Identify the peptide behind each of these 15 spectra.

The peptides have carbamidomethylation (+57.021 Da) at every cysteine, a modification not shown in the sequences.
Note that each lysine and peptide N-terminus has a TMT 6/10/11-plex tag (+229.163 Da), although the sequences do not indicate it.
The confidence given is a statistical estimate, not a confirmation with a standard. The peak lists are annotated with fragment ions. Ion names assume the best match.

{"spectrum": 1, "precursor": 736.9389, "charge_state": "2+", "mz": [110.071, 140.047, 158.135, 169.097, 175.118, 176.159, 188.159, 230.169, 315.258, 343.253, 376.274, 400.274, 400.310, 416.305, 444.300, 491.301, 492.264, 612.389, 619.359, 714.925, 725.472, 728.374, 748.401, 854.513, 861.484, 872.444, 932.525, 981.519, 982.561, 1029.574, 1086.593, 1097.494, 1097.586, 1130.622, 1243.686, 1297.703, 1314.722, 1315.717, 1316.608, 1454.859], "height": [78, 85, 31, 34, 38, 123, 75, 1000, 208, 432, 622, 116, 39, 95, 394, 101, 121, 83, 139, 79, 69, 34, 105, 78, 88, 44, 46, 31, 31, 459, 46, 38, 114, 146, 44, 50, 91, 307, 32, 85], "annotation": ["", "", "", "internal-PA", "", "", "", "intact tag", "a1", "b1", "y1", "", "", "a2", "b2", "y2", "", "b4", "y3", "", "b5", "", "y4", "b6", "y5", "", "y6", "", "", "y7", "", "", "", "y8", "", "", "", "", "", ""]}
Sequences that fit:
- LTPALEQDK: 99%
Backbone bonds with an ion: 8 of 8
Residues the ladder does not order: none

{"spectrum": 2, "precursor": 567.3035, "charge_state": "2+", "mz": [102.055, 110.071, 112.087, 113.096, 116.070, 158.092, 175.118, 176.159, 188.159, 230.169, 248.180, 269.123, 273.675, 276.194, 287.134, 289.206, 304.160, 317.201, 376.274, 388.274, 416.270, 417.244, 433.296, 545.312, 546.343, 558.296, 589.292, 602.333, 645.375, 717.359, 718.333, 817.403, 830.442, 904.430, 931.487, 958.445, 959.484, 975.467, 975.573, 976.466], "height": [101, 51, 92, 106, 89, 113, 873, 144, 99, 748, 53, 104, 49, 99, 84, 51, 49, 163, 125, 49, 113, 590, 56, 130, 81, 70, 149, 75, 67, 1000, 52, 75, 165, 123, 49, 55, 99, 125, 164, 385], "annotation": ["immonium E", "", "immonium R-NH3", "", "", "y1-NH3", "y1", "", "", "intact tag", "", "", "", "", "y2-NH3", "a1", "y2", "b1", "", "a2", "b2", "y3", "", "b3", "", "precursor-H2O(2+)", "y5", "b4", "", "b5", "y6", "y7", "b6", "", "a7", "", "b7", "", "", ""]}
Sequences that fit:
- SVEGDIER: 99%
Backbone bonds with an ion: 7 of 7
Source protein: CEP250 coiled coil domain-containing protein (NEMVEDRAFT_v1g165346, A7S1K9)
Species: Nematostella vectensis
Residues the ladder does not order: none

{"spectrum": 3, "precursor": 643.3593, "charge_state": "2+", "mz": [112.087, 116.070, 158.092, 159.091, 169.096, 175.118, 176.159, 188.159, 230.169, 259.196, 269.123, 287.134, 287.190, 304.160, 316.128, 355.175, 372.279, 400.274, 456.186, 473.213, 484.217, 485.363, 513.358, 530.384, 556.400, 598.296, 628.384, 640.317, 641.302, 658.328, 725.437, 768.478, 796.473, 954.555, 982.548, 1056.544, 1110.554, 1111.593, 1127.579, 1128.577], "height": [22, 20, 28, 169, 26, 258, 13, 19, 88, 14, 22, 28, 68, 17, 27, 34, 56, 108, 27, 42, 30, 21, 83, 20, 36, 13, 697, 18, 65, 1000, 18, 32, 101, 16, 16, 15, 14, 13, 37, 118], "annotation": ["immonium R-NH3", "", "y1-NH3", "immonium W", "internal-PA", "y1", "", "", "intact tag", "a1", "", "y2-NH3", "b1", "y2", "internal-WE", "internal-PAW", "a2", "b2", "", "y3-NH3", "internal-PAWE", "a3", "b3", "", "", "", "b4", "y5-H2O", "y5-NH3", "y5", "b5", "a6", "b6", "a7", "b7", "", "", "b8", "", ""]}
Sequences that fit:
- GLLDPAWER: 99%
Backbone bonds with an ion: 8 of 8
Source protein: Alpha actinin (NEMVEDRAFT_v1g206855, A7S4X0)
Species: Nematostella vectensis
Residues the ladder does not order: none

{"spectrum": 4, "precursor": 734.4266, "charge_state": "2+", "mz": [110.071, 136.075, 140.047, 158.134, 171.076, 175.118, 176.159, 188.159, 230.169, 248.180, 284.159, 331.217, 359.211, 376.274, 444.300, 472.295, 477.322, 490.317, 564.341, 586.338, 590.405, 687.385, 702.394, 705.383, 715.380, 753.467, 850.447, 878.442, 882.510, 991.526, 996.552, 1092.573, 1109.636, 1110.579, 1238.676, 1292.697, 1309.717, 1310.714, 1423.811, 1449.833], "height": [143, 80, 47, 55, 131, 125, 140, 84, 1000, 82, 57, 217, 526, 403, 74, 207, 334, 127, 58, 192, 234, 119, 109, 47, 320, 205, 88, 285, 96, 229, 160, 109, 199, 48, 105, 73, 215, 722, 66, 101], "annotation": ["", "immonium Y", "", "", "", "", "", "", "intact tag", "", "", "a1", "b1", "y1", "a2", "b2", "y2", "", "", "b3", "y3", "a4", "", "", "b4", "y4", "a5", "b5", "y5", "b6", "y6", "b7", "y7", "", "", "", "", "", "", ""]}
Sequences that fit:
- ELNEYLTK: 99%
Backbone bonds with an ion: 7 of 7
Source protein: ER membrane protein complex subunit 2 (NEMVEDRAFT_v1g110221, A7S9U3)
Species: Nematostella vectensis
Residues the ladder does not order: none

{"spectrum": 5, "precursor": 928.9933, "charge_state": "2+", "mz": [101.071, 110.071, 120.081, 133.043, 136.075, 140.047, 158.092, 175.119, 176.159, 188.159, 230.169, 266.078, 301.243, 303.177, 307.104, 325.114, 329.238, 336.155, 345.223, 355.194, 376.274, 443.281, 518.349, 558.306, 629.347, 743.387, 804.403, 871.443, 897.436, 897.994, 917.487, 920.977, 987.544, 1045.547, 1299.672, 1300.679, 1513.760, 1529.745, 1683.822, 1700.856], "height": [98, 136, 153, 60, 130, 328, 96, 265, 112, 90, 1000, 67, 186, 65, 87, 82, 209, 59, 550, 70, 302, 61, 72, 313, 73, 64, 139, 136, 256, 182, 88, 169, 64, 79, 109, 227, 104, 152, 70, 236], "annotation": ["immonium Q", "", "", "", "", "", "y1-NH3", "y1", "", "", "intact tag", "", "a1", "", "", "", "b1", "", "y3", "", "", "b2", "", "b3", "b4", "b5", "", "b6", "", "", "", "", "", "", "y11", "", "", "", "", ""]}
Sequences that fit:
- VNDANQWLQVDLGR: 99%
Backbone bonds with an ion: 8 of 13
Source protein: F5/8 type C domain-containing protein (NEMVEDRAFT_v1g124247, A7SMY0)
Species: Nematostella vectensis
Residues the ladder does not order: W7-D11, L12-G13

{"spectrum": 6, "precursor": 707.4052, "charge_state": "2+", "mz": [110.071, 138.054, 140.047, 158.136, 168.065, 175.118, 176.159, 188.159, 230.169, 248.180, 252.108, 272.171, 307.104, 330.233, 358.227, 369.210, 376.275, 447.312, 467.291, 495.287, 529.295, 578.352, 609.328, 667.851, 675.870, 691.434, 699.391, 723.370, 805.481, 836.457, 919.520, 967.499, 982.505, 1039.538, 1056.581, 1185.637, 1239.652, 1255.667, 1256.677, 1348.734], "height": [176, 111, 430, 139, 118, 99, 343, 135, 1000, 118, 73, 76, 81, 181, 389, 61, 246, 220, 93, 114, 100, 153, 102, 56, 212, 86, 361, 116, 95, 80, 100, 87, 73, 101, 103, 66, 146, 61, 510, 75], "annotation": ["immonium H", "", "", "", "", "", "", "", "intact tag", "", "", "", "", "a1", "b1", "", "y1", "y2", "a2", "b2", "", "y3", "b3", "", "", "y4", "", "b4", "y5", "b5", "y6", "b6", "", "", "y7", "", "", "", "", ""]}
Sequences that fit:
- QHNNLMAK: 99%
Backbone bonds with an ion: 7 of 7
Source protein: Mitochondrial creatine kinase (NEMVEDRAFT_v1g88035, A7RNR3)
Species: Nematostella vectensis
Residues the ladder does not order: none

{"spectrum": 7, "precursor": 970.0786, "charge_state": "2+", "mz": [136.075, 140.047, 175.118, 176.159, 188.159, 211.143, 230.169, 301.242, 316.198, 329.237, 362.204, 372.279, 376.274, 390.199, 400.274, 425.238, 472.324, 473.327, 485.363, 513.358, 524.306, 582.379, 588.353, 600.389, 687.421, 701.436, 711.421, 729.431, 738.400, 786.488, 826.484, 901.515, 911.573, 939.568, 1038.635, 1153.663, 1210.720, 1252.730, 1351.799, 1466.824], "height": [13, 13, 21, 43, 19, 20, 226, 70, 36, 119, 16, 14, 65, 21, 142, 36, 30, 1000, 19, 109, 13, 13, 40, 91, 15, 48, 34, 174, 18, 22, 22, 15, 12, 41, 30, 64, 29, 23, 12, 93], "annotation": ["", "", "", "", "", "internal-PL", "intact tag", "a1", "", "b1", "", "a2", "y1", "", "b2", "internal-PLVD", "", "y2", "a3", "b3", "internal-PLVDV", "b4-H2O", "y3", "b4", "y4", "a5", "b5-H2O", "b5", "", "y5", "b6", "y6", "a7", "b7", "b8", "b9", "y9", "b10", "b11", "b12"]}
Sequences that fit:
- VALSEPLVDVVDPK: 99%
Backbone bonds with an ion: 13 of 13
Source protein: type I protein arginine methyltransferase (NEMVEDRAFT_v1g179399, A7RLI7)
Species: Nematostella vectensis
Residues the ladder does not order: none

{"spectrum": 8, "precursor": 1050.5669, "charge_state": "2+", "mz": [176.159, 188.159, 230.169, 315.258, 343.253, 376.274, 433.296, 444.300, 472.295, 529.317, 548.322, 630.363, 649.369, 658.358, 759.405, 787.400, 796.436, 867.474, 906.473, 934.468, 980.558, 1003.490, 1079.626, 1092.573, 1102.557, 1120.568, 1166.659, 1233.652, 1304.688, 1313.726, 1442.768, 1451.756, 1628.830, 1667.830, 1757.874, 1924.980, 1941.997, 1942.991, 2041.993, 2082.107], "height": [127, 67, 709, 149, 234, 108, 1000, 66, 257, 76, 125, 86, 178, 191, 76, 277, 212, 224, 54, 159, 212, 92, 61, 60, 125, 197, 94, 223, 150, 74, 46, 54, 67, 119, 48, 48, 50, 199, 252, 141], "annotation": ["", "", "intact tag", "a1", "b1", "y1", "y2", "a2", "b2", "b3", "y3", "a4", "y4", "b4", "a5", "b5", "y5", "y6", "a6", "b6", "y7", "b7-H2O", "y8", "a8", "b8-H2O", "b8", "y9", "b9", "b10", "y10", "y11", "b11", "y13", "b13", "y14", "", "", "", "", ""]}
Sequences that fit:
- LEGEEFSVLAFTDGK: 99%
Backbone bonds with an ion: 14 of 14
Source protein: Trifunctional purine biosynthetic protein adenosine-3 (NEMVEDRAFT_v1g114087, A7SD96)
Species: Nematostella vectensis
Residues the ladder does not order: none

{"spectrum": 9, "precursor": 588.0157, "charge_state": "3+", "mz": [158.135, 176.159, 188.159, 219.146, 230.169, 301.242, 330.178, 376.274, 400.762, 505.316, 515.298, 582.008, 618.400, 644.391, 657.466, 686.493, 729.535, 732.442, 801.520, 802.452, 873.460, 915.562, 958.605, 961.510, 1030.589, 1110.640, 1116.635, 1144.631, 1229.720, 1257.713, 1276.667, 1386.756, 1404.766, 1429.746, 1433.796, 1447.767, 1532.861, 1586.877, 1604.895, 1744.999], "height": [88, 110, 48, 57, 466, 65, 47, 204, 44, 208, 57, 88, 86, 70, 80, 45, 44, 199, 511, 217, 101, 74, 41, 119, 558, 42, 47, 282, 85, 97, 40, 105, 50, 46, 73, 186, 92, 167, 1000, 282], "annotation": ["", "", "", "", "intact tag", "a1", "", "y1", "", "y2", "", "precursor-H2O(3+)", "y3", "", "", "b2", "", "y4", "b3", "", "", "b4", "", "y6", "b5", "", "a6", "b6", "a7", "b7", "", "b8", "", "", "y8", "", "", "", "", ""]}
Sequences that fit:
- VKDNDNIEK: 99%
Backbone bonds with an ion: 8 of 8
Source protein: PH domain-containing protein (NEMVEDRAFT_v1g239456, A7RMV2)
Species: Nematostella vectensis
Residues the ladder does not order: none

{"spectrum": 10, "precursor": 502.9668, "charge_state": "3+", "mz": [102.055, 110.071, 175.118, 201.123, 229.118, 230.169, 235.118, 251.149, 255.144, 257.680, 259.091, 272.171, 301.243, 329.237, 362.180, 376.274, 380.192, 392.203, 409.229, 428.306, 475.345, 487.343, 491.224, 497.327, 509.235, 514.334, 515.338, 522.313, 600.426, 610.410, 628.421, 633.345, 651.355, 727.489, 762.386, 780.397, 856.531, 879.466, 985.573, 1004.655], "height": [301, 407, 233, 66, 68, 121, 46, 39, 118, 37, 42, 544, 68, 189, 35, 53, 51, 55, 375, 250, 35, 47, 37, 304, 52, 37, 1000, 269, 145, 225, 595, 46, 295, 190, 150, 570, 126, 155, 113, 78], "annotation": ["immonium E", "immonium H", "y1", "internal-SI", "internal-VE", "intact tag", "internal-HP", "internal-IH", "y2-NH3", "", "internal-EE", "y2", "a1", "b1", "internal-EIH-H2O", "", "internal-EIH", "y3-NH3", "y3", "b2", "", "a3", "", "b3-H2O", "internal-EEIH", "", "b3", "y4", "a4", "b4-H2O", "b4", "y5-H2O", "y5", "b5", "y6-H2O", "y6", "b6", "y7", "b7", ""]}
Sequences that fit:
- VVSIVEEIHPR: 99%
Backbone bonds with an ion: 10 of 10
Source protein: Uncharacterized protein (NEMVEDRAFT_v1g240619, A7RTS2)
Species: Nematostella vectensis
Residues the ladder does not order: none

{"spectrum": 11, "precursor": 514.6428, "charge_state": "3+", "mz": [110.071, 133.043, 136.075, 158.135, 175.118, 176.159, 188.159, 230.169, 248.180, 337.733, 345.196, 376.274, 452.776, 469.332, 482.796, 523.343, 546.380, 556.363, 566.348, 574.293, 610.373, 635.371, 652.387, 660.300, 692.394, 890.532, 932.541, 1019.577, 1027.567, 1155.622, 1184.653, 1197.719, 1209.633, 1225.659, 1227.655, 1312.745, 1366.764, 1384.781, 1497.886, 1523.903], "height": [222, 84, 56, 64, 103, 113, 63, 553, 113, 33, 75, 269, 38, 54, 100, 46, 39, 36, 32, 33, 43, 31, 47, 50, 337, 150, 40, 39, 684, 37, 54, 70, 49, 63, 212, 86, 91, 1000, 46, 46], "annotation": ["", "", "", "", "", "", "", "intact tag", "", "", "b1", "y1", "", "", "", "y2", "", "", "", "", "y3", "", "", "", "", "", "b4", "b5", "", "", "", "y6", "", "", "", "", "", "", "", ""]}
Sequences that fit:
- DKTESFK: 90%
Backbone bonds with an ion: 4 of 6
Source protein: KIAA0930 (NEMVEDRAFT_v1g85813, A7RLL6)
Species: Nematostella vectensis
Residues the ladder does not order: K2-E4

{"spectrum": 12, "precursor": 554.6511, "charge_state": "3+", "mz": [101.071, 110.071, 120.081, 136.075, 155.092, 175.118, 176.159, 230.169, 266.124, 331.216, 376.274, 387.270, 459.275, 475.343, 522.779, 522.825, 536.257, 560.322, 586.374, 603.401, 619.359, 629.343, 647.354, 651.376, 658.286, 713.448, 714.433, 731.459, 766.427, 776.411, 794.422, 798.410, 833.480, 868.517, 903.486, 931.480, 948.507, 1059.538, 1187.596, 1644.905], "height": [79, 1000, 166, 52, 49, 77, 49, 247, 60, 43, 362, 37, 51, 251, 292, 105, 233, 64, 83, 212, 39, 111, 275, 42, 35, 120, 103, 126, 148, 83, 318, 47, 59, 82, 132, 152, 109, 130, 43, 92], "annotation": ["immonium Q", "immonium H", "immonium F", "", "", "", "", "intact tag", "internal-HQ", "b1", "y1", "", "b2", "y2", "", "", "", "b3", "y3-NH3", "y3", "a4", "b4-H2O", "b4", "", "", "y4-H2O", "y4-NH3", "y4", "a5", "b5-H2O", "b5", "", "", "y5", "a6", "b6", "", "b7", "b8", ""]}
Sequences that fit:
- TQTSFHQQVK: 99%
Backbone bonds with an ion: 9 of 9
Source protein: Uncharacterized protein (NEMVEDRAFT_v1g213637, A7SKE3)
Species: Nematostella vectensis
Residues the ladder does not order: none

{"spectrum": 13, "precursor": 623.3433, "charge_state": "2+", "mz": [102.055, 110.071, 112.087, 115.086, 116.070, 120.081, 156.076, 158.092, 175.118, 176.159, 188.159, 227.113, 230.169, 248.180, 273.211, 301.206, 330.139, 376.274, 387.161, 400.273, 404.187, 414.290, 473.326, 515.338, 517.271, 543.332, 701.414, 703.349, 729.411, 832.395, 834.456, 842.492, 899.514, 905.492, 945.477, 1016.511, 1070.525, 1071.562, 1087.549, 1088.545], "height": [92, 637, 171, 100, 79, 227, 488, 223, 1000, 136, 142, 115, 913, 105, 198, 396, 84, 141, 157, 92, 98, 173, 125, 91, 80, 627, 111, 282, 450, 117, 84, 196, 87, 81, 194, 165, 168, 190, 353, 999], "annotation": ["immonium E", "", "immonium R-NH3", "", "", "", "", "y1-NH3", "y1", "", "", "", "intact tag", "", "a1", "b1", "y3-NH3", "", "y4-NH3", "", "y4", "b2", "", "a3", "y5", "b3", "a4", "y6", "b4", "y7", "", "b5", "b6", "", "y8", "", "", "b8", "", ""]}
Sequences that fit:
- ALEWLGGDR: 99%
Backbone bonds with an ion: 7 of 8
Source protein: Serine/threonine-protein kinase TOR (NEMVEDRAFT_v1g162805, A7RU99)
Species: Nematostella vectensis
Residues the ladder does not order: G7-D8

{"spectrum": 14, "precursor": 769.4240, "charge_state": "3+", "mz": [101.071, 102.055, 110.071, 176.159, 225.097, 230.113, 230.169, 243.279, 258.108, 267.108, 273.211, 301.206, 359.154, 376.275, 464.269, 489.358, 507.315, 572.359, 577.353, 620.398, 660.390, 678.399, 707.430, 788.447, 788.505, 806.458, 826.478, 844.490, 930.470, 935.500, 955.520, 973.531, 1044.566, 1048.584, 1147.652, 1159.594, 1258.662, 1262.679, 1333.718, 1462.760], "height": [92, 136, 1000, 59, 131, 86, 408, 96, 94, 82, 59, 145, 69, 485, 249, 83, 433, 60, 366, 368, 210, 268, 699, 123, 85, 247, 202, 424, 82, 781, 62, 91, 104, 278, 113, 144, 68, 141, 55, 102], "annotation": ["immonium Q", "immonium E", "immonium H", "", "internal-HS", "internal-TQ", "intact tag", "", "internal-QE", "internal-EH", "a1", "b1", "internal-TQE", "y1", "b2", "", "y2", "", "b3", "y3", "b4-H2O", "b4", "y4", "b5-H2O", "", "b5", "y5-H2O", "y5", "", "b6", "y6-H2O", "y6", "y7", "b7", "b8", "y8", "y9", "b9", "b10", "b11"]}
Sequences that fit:
- AYITQELVDAEHSLMK: 99%
Backbone bonds with an ion: 15 of 15
Source protein: Nucleolar protein 9 (NEMVEDRAFT_v1g247296, A7STD3)
Species: Nematostella vectensis
Residues the ladder does not order: none

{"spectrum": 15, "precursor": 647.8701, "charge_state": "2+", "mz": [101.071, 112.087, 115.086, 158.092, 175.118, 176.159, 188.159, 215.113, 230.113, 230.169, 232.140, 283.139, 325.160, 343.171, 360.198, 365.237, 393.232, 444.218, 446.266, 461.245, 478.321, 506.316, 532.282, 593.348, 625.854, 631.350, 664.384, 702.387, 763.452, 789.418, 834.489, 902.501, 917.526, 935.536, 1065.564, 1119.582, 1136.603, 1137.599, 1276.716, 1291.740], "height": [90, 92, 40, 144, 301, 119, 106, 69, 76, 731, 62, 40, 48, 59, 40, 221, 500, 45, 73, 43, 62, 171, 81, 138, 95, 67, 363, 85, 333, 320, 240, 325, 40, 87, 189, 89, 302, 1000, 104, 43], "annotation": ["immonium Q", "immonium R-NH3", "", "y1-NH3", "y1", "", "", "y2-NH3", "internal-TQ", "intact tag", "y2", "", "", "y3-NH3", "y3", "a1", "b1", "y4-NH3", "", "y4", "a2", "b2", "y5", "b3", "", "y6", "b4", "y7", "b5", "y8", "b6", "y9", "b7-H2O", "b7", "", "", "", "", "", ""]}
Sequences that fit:
- YISAVATQGR: 99%
Backbone bonds with an ion: 9 of 9
Source protein: F5/8 type C domain-containing protein (NEMVEDRAFT_v1g160521, A7RMF9)
Species: Nematostella vectensis
Residues the ladder does not order: none

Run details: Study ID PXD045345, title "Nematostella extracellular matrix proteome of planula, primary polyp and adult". Organism(s): Nematostella vectensis. Protein digestion was performed with trypsin. Recorded on Q Exactive.